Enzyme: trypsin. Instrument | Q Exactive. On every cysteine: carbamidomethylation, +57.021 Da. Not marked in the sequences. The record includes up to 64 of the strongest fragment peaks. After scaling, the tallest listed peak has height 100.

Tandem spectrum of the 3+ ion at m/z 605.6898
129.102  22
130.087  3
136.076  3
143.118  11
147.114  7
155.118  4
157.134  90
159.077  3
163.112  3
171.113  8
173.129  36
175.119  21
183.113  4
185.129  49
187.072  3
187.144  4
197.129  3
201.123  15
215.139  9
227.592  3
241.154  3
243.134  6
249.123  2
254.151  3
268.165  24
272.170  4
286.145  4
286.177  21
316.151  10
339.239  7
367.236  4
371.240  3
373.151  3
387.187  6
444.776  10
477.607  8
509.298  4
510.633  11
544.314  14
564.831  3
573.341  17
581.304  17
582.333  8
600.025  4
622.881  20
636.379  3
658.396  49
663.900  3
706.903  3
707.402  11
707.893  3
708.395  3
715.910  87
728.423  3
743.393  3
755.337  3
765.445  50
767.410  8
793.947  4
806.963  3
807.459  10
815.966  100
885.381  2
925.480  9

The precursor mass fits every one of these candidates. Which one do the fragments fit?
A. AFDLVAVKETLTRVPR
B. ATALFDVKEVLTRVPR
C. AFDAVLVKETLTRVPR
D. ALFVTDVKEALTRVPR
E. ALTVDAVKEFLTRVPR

ALTVDAVKEFLTRVPR, option E.

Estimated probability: 99%
Peak assignments: 175.119 y1+, 272.170 y2+, 371.240 y3+, 444.776 y7++, 509.298 y8++, 573.341 y9++, 622.881 y10++, 658.396 y11++, 715.910 y12++, 765.445 y13++, 510.633 y13+++, 815.966 y14++, 544.314 y14+++, 185.129 b2+, 286.177 b3+, 564.831 y9-NH3++, 706.903 y12-H2O++, 707.402 y12-NH3++, 806.963 y14-H2O++, 807.459 y14-NH3++, 268.165 b3-H2O+, 367.236 b4-H2O+, 157.134 a2+, 143.118 int AV-CO, 159.077 int DA-CO, 171.113 int AV, 173.129 int TV-CO, 183.113 int TV-H2O, 187.072 int DA, 187.144 int LT-CO, 197.129 int VP, 201.123 int TV, 215.139 int LT, 316.151 int TVD, 387.187 int TVDA